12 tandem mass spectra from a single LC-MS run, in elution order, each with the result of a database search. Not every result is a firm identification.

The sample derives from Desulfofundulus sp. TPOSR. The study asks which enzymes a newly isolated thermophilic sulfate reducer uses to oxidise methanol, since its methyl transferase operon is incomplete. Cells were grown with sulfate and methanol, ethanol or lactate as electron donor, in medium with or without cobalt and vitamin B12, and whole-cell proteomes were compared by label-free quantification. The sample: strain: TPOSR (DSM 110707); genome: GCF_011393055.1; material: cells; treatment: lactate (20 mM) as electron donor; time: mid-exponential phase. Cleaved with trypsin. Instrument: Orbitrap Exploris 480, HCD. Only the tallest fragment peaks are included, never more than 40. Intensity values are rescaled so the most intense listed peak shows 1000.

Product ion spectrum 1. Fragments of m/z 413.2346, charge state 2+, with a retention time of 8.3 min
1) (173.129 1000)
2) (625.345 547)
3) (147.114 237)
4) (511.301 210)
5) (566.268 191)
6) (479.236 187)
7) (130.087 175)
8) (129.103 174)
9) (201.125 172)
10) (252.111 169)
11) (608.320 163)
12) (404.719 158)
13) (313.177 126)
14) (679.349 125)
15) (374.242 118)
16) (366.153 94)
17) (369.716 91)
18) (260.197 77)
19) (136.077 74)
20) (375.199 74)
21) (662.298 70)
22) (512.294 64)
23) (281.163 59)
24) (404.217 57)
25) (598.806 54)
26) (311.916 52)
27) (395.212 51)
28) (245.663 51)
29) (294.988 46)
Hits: {"SLNHNIK": "confident, 99%"}
Matched intensity: 86%; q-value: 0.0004; Observed mass: 824.455 Da
Peak assignments:
| m/z | ion |
|---|---|
| 147.114 | y1 |
| 260.197 | y2 |
| 374.242 | y3 |
| 511.301 | y4 |
| 625.345 | y5 |
| 313.177 | y5(2+) |
| 369.716 | y6(2+) |
| 201.125 | b2 |
| 566.268 | b5 |
| 679.349 | b6 |
| 129.103 | y1-18 |
| 130.087 | y1-17 |
| 608.320 | y5-17 |
| 173.129 | a2 |
| 404.719 | precursor-17(2+) |
| 252.111 | int(NH) |
| 366.153 | int(NHN) |
| 479.236 | int(LNHN) |

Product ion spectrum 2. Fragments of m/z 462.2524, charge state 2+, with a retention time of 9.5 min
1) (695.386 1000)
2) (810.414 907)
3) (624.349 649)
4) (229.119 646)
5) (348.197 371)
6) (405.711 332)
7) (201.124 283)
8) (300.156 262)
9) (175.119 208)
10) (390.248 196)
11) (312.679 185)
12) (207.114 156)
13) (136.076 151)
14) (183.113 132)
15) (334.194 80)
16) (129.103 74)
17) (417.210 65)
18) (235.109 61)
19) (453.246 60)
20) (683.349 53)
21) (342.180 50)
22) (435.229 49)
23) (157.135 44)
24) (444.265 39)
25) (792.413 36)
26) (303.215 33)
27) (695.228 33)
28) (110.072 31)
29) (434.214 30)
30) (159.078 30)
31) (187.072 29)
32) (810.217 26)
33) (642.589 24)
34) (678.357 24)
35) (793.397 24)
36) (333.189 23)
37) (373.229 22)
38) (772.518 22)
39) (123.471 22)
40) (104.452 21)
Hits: {"LDAYASKR": "confident, 99%"}
Matched intensity: 86%; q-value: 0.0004; Observed mass: 922.490 Da
Peak assignments:
| m/z | ion |
|---|---|
| 175.119 | y1 |
| 303.215 | y2 |
| 390.248 | y3 |
| 624.349 | y5 |
| 312.679 | y5(2+) |
| 695.386 | y6 |
| 348.197 | y6(2+) |
| 810.414 | y7 |
| 405.711 | y7(2+) |
| 229.119 | b2 |
| 300.156 | b3 |
| 678.357 | y6-17 |
| 201.124 | a2 |
| 453.246 | precursor-18(2+) |
| 159.078 | int(AS) |
| 187.072 | int(DA) |
| 207.114 | int(AY-28) |
| 235.109 | int(AY) |
| 136.076 | imm(Y) |

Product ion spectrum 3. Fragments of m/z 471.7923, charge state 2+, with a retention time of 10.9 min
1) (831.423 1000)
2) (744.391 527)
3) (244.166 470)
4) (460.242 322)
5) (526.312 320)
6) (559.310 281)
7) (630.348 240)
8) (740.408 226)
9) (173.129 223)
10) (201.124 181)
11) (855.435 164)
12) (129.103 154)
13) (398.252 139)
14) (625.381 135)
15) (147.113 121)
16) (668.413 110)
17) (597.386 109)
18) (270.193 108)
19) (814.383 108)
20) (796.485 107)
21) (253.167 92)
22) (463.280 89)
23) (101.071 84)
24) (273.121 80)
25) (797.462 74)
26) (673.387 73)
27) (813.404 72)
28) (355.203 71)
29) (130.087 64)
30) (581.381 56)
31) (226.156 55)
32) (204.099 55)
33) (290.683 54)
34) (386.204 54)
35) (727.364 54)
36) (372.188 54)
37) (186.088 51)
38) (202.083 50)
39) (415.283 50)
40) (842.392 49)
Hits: {"LRPLTSQK": "probable, 95%"}
Matched intensity: 19%; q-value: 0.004; Observed mass: 941.570 Da
Peak assignments:
| m/z | ion |
|---|---|
| 147.113 | y1 |
| 673.387 | y6 |
| 270.193 | b2 |
| 581.381 | b5 |
| 668.413 | b6 |
| 129.103 | y1-18 |
| 130.087 | y1-17 |
| 559.310 | y5-17 |
| 253.167 | b2-17 |
| 463.280 | precursor-17(2+) |
| 101.071 | imm(Q) |
Another precursor seems to contribute: ISNAVSEPK (2+, m/z 472.76): b2 201.124, y2 244.166, b4 386.204, y4 460.242, y6 630.348, y7 744.391, y8 831.423

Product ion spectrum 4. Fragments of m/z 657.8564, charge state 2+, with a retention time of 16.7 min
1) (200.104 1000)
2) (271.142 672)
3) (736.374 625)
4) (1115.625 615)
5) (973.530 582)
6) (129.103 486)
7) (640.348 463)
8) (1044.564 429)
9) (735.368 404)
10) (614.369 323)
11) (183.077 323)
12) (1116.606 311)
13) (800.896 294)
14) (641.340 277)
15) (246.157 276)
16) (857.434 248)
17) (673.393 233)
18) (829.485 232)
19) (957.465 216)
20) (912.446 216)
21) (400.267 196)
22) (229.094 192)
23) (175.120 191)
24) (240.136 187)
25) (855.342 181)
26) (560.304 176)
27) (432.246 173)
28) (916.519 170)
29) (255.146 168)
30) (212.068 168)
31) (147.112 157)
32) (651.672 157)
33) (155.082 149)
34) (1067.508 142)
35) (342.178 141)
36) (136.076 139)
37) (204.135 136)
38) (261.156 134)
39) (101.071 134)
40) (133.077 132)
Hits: {"AQAAGSGVIQVEGK": "confident, 99%"}
Matched intensity: 49%; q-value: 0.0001; Observed mass: 1313.698 Da
Peak assignments:
| m/z | ion |
|---|---|
| 147.112 | y1 |
| 204.135 | y2 |
| 432.246 | y4 |
| 560.304 | y5 |
| 673.393 | y6 |
| 829.485 | y8 |
| 916.519 | y9 |
| 973.530 | y10 |
| 1044.564 | y11 |
| 1115.625 | y12 |
| 200.104 | b2 |
| 271.142 | b3 |
| 342.178 | b4 |
| 129.103 | y1-18 |
| 183.077 | b2-17 |
| 101.071 | imm(Q) |

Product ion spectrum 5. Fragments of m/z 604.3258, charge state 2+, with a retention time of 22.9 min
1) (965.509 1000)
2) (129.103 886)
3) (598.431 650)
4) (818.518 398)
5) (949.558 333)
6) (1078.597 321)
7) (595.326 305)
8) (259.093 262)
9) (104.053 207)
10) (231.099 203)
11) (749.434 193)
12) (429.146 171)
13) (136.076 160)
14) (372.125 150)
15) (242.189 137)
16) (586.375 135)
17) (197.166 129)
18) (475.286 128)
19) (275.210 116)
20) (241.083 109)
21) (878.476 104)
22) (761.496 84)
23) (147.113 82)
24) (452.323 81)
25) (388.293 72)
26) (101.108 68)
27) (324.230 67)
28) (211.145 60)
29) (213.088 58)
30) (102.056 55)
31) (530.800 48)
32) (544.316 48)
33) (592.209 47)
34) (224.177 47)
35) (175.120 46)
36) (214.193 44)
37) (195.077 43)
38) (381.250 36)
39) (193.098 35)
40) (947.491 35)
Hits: {"EEMGYPLLKK": "confident, 99%"}
Matched intensity: 74%; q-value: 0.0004; Observed mass: 1206.637 Da
Peak assignments:
| m/z | ion |
|---|---|
| 147.113 | y1 |
| 275.210 | y2 |
| 388.293 | y3 |
| 598.431 | y5 |
| 761.496 | y6 |
| 381.250 | y6(2+) |
| 818.518 | y7 |
| 949.558 | y8 |
| 475.286 | y8(2+) |
| 1078.597 | y9 |
| 259.093 | b2 |
| 129.103 | y1-18 |
| 530.800 | y9-18(2+) |
| 241.083 | b2-18 |
| 372.125 | b3-18 |
| 429.146 | b4-18 |
| 592.209 | b5-18 |
| 102.056 | a1 |
| 231.099 | a2 |
| 595.326 | precursor-18(2+) |
| 211.145 | int(PL) |
| 214.193 | int(LK-28) |
| 242.189 | int(LK) |
| 324.230 | int(PLL) |
| 452.323 | int(PLLK) |
| 101.108 | imm(K) |
| 104.053 | imm(M) |
| 136.076 | imm(Y) |

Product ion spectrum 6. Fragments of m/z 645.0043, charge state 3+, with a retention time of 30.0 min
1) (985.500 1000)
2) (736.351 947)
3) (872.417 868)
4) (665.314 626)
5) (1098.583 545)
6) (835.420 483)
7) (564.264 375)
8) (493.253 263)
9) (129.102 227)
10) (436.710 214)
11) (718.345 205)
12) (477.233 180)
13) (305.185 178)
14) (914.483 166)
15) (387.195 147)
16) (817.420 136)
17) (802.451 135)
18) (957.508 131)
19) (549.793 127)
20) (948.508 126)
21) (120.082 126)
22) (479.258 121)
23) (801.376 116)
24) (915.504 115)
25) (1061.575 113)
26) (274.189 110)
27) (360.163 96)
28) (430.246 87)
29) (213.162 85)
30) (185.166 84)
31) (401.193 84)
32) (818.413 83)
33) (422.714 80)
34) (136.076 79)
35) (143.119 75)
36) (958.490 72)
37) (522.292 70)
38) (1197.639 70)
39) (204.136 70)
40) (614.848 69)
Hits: {"TGEDREIAILVATSGDTGK": "confident, 99%"}
Matched intensity: 81%; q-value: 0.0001; Observed mass: 1931.991 Da
Peak assignments:
| m/z | ion |
|---|---|
| 204.136 | y2 |
| 305.185 | y3 |
| 477.233 | y5 |
| 564.264 | y6 |
| 665.314 | y7 |
| 736.351 | y8 |
| 835.420 | y9 |
| 948.508 | y10 |
| 801.376 | b7 |
| 401.193 | b7(2+) |
| 872.417 | b8 |
| 436.710 | b8(2+) |
| 985.500 | b9 |
| 493.253 | b9(2+) |
| 1098.583 | b10 |
| 549.793 | b10(2+) |
| 1197.639 | b11 |
| 129.102 | y1-18 |
| 718.345 | y8-18 |
| 360.163 | y8-17(2+) |
| 522.292 | y11-18(2+) |
| 614.848 | y13-17(2+) |
| 957.508 | a9 |
| 185.166 | int(LV-28) |
| 213.162 | int(LV) |

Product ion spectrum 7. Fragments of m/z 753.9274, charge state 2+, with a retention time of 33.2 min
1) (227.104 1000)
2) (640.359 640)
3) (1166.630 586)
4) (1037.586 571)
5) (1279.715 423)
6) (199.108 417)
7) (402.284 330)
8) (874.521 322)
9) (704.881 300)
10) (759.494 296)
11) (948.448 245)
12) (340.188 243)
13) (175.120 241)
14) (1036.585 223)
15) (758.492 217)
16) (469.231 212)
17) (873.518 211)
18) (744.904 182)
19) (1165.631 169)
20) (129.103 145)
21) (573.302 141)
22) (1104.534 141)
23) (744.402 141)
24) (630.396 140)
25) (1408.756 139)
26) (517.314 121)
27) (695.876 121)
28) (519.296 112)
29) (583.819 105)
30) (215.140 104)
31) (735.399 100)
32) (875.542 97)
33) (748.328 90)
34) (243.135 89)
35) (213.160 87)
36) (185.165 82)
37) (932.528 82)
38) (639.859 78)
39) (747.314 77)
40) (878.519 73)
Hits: {"KGEFLFLVGPSGAGK": "possible, 60%"}
Observed mass: 1505.840 Da
Peak assignments:
| m/z | ion |
|---|---|
| 573.302 | y7 |
| 932.528 | y10 |
| 129.103 | y1-18 |
| 744.904 | precursor-18(2+) |

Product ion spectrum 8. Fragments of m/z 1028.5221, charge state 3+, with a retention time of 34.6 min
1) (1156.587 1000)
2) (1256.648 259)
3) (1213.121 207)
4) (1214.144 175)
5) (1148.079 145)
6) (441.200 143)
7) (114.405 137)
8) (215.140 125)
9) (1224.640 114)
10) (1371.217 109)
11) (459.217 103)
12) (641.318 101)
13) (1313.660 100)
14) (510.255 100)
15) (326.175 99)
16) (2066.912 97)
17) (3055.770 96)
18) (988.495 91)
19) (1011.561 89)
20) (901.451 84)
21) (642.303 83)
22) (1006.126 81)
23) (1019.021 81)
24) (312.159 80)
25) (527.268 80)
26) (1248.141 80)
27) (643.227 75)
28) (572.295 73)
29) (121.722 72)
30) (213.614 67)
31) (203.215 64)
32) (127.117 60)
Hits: {"ELTDLSLPQIGDAFGGRDHTTVLHAYEK": "probable, 90%"}
Matched intensity: 61%; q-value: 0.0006; Observed mass: 3082.544 Da
Peak assignments:
| m/z | ion |
|---|---|
| 510.255 | y4 |
| 1313.660 | y11 |
| 901.451 | y16(2+) |
| 1156.587 | y21(2+) |
| 1213.121 | y22(2+) |
| 1256.648 | y23(2+) |
| 459.217 | b4 |
| 572.295 | b5 |
| 1148.079 | y21-17(2+) |
| 1248.141 | y23-17(2+) |
| 326.175 | b3-18 |
| 441.200 | b4-18 |
| 641.318 | b6-18 |
| 215.140 | a2 |

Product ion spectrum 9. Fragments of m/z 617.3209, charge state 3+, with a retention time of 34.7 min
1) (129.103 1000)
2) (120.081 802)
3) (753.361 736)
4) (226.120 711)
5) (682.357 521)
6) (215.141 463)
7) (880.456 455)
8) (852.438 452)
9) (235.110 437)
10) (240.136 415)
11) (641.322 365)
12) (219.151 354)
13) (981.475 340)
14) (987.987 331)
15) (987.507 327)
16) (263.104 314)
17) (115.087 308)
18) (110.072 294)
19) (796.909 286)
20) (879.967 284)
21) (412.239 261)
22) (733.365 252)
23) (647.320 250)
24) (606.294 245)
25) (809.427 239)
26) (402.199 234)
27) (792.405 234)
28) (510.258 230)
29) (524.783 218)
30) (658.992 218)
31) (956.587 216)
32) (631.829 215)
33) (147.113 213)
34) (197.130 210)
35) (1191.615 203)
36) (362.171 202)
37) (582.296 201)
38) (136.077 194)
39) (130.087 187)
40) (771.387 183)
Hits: {"EKTGKDPLEVFEQAMK": "probable, 90%"}
Matched intensity: 40%; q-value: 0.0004; Observed mass: 1848.941 Da
Peak assignments:
| m/z | ion |
|---|---|
| 147.113 | y1 |
| 606.294 | y5 |
| 753.361 | y6 |
| 852.438 | y7 |
| 981.475 | y8 |
| 1191.615 | y10 |
| 796.909 | y14(2+) |
| 129.103 | y1-18 |
| 130.087 | y1-17 |
| 240.136 | b2-18 |
| 641.322 | b6-18 |
| 402.199 | int(TGKD) |
| 120.081 | imm(F) |

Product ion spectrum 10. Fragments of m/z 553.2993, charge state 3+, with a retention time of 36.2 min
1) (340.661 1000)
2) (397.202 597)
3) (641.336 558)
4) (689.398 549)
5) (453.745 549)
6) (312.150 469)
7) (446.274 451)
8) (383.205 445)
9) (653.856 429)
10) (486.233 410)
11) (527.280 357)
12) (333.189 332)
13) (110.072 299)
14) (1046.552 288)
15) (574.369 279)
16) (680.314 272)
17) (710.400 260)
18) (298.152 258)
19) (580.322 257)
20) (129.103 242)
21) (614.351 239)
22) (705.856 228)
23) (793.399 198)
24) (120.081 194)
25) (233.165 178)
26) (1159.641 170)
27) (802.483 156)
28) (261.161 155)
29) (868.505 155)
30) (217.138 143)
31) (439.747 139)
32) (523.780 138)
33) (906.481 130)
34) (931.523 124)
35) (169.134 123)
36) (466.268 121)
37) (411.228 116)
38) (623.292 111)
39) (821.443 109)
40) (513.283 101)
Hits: {"IMADPYVGKLTFFR": "possible, 60%"}
Observed mass: 1656.876 Da
Peak assignments:
| m/z | ion |
|---|---|
| 868.505 | y7 |
| 614.351 | y10(2+) |
| 333.189 | y5-18(2+) |
| 217.138 | a2 |
| 120.081 | imm(F) |
Another precursor seems to contribute: RAEEHGIIFLDEIDKIASR (4+, m/z 553.80): y4 446.274, b4 486.233, y5 574.369, b5 623.292, b6 680.314, y6 689.398, b7 793.399, y7 802.483, b8 906.481, y8 931.523, y9 1046.552

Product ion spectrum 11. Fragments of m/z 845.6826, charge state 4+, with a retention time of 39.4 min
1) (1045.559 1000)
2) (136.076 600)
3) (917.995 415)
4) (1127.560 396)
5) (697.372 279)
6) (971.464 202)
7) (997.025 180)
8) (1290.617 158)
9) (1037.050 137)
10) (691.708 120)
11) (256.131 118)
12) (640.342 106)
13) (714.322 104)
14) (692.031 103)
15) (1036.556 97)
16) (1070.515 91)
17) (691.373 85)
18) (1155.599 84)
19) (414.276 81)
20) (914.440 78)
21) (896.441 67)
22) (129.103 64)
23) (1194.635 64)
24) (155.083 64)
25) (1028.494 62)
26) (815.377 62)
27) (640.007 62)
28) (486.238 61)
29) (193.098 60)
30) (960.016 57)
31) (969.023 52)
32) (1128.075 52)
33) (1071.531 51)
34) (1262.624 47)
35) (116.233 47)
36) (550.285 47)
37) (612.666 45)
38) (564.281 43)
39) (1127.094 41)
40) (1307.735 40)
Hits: {"GAYEHGVTVGVGYPGTPSTEILENFARYPGIK": "probable, 90%"}
Matched intensity: 84%; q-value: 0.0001; Observed mass: 3378.701 Da
Peak assignments:
| m/z | ion |
|---|---|
| 414.276 | y4 |
| 1194.635 | y10 |
| 1307.735 | y11 |
| 917.995 | y16(2+) |
| 997.025 | y18(2+) |
| 1045.559 | y19(2+) |
| 697.372 | y19(3+) |
| 1127.094 | y20(2+) |
| 1155.599 | y21(2+) |
| 714.322 | b7 |
| 815.377 | b8 |
| 914.440 | b9 |
| 971.464 | b10 |
| 486.238 | b10(2+) |
| 1070.515 | b11 |
| 1127.560 | b12 |
| 564.281 | b12(2+) |
| 1290.617 | b13 |
| 129.103 | y1-18 |
| 960.016 | y17-17(2+) |
| 1036.556 | y19-18(2+) |
| 1037.050 | y19-17(2+) |
| 896.441 | b9-18 |
| 1262.624 | a13 |
| 155.083 | int(PG) |
| 256.131 | int(PGT) |
| 136.076 | imm(Y) |

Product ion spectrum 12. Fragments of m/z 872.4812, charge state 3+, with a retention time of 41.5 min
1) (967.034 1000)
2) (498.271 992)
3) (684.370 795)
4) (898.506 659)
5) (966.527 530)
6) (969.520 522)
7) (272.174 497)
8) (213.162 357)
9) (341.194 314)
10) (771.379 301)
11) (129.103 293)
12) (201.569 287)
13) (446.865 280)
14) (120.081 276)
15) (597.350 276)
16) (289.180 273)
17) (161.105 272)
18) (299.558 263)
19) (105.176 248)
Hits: {"VLVSYYGTPTPINQLATISVPEPR": "probable, 90%"}
Matched intensity: 39%; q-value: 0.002; Observed mass: 2614.422 Da
Peak assignments:
| m/z | ion |
|---|---|
| 272.174 | y2 |
| 498.271 | y4 |
| 684.370 | y6 |
| 898.506 | y8 |
| 213.162 | b2 |